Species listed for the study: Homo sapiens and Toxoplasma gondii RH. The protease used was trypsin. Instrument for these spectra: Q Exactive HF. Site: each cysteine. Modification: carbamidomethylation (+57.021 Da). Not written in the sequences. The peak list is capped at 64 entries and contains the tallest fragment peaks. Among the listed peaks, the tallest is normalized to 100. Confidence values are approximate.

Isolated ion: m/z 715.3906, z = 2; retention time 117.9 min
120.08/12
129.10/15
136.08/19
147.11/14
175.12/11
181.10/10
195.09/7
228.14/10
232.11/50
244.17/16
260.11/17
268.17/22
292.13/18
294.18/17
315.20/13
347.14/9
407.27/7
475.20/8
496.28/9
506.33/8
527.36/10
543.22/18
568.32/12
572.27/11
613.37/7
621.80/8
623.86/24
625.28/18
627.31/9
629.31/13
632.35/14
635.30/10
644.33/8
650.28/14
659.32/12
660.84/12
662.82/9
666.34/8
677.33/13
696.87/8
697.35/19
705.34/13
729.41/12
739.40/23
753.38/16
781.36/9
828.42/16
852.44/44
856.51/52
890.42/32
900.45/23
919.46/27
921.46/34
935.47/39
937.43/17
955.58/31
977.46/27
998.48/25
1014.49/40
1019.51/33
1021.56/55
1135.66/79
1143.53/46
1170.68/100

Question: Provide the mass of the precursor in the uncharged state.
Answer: 1428.767 Da, calculated as (m/z − 1.00728) × 2.

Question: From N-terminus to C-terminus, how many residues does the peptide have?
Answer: 13 residues long.

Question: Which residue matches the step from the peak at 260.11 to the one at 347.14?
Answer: The spacing of 87.03 matches serine (S), whose residue mass is 87.03.

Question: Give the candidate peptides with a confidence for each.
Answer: CVSQVESILVAPK
How sure: high, 99%

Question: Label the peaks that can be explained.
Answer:
* 129.10 = y1-H2O
* 147.11 = y1
* 232.11 = a2
* 244.17 = y2
* 260.11 = b2
* 268.17 = int(VAP)
* 315.20 = y3
* 347.14 = b3
* 475.20 = b4
* 527.36 = y5
* 856.51 = y8
* 955.58 = y9
* 1170.68 = y11

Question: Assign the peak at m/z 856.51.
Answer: You are looking at y8 at m/z 856.51, which corresponds to the last 8 residues (ESILVAPK), charge 1+.